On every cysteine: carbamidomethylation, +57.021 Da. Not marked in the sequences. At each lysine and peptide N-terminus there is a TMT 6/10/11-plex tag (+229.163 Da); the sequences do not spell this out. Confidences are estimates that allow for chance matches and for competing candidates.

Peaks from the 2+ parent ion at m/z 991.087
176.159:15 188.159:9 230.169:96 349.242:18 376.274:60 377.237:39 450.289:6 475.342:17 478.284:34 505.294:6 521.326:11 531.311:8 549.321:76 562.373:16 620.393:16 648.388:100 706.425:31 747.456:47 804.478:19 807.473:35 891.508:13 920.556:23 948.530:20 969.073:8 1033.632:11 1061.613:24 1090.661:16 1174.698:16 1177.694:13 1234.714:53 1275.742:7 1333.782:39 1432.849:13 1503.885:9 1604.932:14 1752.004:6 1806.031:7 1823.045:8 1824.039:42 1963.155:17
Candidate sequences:
1. FTAVVGSGLLTGSSVK | 99%
PTMs: only the fixed ones | Molecular formula: C84[13C]8H155N19[15N]2O26 | Monoisotopic mass: 1980.1661 Da | Matched intensity: 88% | Cleavages seen: 14 of 15 | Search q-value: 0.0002 | Source protein: DUF1772-domain-containing protein (NEMVEDRAFT_v1g246929, A7SRF8)
Ions assigned:
176.159 15 unassigned
188.159 9 unassigned
230.169 96 tag ion
349.242 18 a1
376.274 60 y1
377.237 39 b1
450.289 6 a2
475.342 17 y2
478.284 34 b2
505.294 6 unassigned
521.326 11 a3
531.311 8 b3-H2O
549.321 76 b3
562.373 16 y3
620.393 16 a4
648.388 100 b4
706.425 31 y5
747.456 47 b5
804.478 19 b6
807.473 35 y6
891.508 13 b7
920.556 23 y7
948.530 20 b8
969.073 8 unassigned
1033.632 11 y8
1061.613 24 b9
1090.661 16 y9
1174.698 16 b10
1177.694 13 y10
1234.714 53 y11
1275.742 7 b11
1333.782 39 y12
1432.849 13 y13
1503.885 9 y14
1604.932 14 y15
1752.004 6 unassigned
1806.031 7 unassigned
1823.045 8 unassigned
1824.039 42 unassigned
1963.155 17 unassigned

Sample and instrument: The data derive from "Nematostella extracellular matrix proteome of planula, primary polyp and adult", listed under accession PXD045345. Sample species: Nematostella vectensis. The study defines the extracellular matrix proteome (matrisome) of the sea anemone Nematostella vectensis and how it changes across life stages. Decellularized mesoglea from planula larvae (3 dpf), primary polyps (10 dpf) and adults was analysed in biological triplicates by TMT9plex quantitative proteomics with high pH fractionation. The sample: material: decellularized mesoglea (extracellular matrix). Enzymatic digestion was performed using trypsin. MS instrument: Q Exactive.